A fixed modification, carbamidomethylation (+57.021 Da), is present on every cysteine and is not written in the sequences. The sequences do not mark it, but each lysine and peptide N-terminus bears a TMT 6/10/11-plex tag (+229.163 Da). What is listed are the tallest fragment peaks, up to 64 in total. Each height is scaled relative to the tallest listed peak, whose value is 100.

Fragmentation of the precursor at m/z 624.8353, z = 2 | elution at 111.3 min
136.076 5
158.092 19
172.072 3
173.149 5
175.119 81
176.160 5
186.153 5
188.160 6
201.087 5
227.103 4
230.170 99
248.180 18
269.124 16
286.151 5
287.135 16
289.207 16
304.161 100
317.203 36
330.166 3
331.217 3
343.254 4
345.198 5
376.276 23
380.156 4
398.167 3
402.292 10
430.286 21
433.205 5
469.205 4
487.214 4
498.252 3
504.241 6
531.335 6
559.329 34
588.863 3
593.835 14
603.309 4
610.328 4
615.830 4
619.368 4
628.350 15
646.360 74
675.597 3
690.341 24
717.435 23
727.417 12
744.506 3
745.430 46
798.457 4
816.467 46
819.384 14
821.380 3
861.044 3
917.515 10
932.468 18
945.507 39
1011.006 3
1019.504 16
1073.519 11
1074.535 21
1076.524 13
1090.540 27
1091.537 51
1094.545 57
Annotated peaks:
y1-NH3 158.092
y1 175.119
AE internal 201.087
tag ion 230.170
y2-H2O 286.151
y2-NH3 287.135
a1 289.207
y2 304.161
b1 317.203
LQ[+0.9840]S internal 330.166
a2 402.292
b2 430.286
y3 433.205
y4-NH3 487.214
y4 504.241
a3 531.335
b3 559.329
y5 603.309
precursor-H2O++ 615.830
b4-H2O 628.350
b4 646.360
y6 690.341
a5 717.435
b5-H2O 727.417
b5 745.430
b6-H2O 798.457
b6 816.467
y7 819.384
a7 917.515
y8 932.468
b7 945.507
Proposed peptide: SLQ[+0.9840]SVAEER (99%)
Mods: deamidation on Q3
Chemical formula: C49[13C]4H90N13[15N]O20
Precursor error: +0.0 ppm
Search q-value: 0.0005
Protein: Large ribosomal subunit protein eL15 (RPL15, P61313)
Residues whose order the peaks leave open: none

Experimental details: The sample was taken from Homo sapiens. The sample: material: lung tissue; clinical group: never-smoker lung adenocarcinoma without EGFR or ALK alteration; extract: tryptic peptides, high-pH reversed-phase fraction, global proteome; fraction: 16. Cleavage enzyme: trypsin. The instrument was Q Exactive, and the fragmentation method was HCD.